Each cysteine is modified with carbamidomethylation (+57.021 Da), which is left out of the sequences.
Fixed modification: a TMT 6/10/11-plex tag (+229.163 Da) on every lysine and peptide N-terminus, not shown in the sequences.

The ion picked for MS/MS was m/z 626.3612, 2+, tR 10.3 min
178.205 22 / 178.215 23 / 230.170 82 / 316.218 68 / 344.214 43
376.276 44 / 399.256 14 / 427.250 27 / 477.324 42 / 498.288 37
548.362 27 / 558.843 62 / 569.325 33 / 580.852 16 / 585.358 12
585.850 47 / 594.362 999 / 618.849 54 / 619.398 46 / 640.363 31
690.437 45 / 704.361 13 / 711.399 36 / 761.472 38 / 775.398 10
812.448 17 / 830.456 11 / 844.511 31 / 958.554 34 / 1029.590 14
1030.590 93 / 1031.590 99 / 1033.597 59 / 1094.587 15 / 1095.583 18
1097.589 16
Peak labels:
376.276: y1 +K
477.324: y2 +T
548.362: y3 +A
619.398: y4 +A
690.437: y5 +A
761.472: y6 +A
344.214: b1 +N
704.361: b5
775.398: b6 +A
844.511: y7-CH4SO
427.250: b2-CH4SO
498.288: b3-CH4SO
569.325: b4-CH4SO
640.363: b5-CH4SO
711.399: b6-CH4SO
812.448: b7-CH4SO
316.218: a1
594.362: precursor-CH4SO^2
230.170: cleaved tag
Peptide matches:
#1 NM[Oxidation]AAAATK (99%)
Formula: C47[13C]8H96N12[15N]2O16S
Precursor error: +1.6 ppm
Intensity explained: 73%
Bond coverage: 7 of 7
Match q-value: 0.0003
Precursor neutral mass: 1250.708 Da

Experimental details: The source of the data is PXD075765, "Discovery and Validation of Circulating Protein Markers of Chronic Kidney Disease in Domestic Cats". Organism: Felis catus. The protein sample was treated with trypsin for digestion. These spectra were measured on Orbitrap Fusion Lumos.